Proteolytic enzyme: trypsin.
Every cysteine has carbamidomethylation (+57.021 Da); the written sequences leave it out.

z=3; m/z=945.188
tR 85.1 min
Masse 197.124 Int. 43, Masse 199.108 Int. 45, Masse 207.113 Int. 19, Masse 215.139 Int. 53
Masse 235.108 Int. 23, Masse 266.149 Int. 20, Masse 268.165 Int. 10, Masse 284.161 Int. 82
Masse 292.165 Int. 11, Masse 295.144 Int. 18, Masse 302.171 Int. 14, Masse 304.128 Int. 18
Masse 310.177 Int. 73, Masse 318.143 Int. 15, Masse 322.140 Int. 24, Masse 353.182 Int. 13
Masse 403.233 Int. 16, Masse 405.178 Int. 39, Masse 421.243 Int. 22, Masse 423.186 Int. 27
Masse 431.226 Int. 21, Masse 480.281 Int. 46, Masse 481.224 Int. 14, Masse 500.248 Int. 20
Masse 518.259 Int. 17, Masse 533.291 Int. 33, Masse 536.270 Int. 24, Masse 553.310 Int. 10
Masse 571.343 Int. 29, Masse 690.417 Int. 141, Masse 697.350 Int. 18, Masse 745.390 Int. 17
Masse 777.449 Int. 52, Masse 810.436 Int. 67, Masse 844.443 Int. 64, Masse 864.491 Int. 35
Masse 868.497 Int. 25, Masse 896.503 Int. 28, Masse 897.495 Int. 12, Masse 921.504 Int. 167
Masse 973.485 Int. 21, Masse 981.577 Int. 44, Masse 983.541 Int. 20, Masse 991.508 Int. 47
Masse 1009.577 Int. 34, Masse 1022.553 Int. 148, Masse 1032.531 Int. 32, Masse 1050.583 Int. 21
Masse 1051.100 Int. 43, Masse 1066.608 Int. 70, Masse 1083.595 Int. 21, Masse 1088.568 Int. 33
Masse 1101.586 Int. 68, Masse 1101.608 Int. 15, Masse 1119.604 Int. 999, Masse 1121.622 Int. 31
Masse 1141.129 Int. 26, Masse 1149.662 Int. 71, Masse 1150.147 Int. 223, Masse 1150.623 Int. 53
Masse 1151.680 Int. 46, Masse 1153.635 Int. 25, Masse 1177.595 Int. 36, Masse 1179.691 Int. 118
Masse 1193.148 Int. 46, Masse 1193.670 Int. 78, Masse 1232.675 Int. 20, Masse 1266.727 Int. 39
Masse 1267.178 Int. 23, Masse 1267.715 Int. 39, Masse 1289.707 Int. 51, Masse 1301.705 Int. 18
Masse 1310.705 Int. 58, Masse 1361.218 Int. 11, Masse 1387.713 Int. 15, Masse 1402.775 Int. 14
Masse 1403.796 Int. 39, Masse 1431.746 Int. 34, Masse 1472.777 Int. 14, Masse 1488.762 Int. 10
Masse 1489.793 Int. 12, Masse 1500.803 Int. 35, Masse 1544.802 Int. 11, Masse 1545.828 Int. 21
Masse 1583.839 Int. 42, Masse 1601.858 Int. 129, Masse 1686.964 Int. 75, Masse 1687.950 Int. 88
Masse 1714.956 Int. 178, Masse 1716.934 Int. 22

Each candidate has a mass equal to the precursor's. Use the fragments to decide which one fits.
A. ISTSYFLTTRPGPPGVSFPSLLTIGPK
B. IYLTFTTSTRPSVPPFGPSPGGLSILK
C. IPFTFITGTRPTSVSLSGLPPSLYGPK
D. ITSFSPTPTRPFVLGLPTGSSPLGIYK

Choice D (ITSFSPTPTRPFVLGLPTGSSPLGIYK).

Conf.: secure
Peak identities: 199.108 = internal-PT; 207.113 = internal-SF-CO; 215.139 = b2; 235.108 = internal-SF; 268.165 = internal-GLP; 284.161 = b3-H2O; 292.165 = y2-H2O; 302.171 = b3; 304.128 = internal-SFS-H2O; 310.177 = y2; 322.140 = internal-SFS; 423.186 = internal-TSFS; 431.226 = b4-H2O; 480.281 = y4; 518.259 = b5-H2O; 536.270 = b5; 553.310 = internal-PTPTR; 690.417 = y6; 777.449 = y7; 864.491 = y8; 897.495 = b17-H2O(2+); 921.504 = y9; 1022.553 = y10; 1050.583 = y20(2+); 1088.568 = b10; 1101.586 = y11-H2O; 1119.604 = y11; 1141.129 = y22-NH3(2+); 1149.662 = y22(2+); 1193.148 = y23(2+); 1232.675 = y12; 1289.707 = y13; 1301.705 = y25-NH3(2+); 1402.775 = y14; 1431.746 = b13; 1583.839 = b15-H2O; 1601.858 = b15; 1686.964 = a16; 1714.956 = b16